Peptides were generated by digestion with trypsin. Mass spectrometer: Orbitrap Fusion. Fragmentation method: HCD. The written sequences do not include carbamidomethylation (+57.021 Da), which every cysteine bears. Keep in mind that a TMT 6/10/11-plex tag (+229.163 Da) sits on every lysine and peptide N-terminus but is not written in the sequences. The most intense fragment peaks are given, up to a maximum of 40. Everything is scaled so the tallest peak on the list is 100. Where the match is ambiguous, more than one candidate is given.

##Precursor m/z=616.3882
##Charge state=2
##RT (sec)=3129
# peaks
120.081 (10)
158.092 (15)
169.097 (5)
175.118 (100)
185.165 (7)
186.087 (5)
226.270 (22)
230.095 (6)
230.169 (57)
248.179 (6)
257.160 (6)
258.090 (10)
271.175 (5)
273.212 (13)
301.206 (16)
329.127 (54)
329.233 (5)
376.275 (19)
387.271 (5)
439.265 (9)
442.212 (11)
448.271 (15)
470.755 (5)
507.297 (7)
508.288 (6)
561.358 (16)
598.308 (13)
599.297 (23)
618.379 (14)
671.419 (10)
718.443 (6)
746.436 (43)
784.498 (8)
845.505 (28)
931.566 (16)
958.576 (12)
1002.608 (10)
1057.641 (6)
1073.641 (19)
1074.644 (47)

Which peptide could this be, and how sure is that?
AFLGQVLVR
Probability correct: 99%

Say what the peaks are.
- 120.081: imm F
- 158.092: y1-NH3
- 175.118: y1
- 186.087: internal-GQ
- 230.169: intact tag
- 257.160: y2-NH3
- 273.212: a1
- 301.206: b1
- 387.271: y3
- 448.271: b2
- 561.358: b3
- 618.379: b4
- 671.419: y6
- 718.443: a5
- 746.436: b5
- 784.498: y7
- 845.505: b6
- 931.566: y8
- 958.576: b7
- 1057.641: b8

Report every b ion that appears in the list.
b1, b2, b3, b4, b5, b6, b7 and b8.

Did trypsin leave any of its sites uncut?
None.

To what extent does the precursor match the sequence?
Theoretical m/z = 616.3898, thus error = -2.7 ppm.